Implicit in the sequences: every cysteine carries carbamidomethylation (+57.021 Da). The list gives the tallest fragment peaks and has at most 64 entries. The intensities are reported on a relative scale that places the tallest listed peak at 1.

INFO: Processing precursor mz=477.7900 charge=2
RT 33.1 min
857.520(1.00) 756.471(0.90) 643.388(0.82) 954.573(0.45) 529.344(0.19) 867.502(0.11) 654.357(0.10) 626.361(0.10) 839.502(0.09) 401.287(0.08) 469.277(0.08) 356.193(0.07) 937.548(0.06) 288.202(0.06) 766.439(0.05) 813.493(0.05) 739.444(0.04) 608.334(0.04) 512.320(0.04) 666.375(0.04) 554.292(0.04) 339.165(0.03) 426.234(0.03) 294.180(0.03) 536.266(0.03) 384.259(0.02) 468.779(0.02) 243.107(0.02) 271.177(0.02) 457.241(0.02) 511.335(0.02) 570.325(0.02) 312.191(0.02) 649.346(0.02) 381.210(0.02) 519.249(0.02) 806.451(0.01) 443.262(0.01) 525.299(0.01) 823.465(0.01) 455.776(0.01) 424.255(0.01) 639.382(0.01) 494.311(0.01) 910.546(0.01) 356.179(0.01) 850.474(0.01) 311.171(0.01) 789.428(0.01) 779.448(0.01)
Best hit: PTINQLIR (high, 99%)
Modified residues: none
Matched intensity: 85%
Cleavages seen: 6 of 7
Protein match: Small ribosomal subunit protein uS12 (rpsL, B8H416)
Position in protein: 2-9
Species: Caulobacter vibrioides
Measured neutral mass: 953.565 Da
Ions assigned: 288.202 is y2, 401.287 is y3, 529.344 is y4, 643.388 is y5, 756.471 is y6, 857.520 is y7, 312.191 is b3, 426.234 is b4, 554.292 is b5, 271.177 is y2-17, 384.259 is y3-17, 511.335 is y4-18, 512.320 is y4-17, 626.361 is y5-17, 739.444 is y6-17, 839.502 is y7-18, 294.180 is b3-18, 468.779 is prec-18^2+, 469.277 is prec-17^2+, 954.573 is prec, 243.107 is NQ internal, 356.193 is INQ internal, 457.241 is TINQ internal

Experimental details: Species: Caulobacter vibrioides NA1000. Recorded for this sample: strain: NA1000; material: whole cells. The protease used was trypsin. MS instrument: timsTOF Pro.